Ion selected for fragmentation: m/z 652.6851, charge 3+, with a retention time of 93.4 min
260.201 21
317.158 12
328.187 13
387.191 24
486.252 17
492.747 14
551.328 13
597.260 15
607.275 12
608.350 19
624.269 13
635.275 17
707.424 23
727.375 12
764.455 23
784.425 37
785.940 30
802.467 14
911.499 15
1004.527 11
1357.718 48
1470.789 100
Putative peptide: ASEVVIGGANFFGVLGH(cam)PK
Confidence: 0.30
Also possible: none of these (0.70)
Observed mass: 1955.033 Da
Peak assignments: y14 (1470.789), y13 (1357.718), b9 (784.425), b4 (387.191), y7 (764.455), y6 (707.424), y5 (608.350), b5 (486.252), y8 (911.499), int(EVV) (328.187), y14-NH3++ (727.375)

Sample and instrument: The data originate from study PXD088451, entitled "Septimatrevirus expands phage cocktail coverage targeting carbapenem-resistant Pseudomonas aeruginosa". Proteolysis: trypsin. These spectra were measured on timsTOF HT.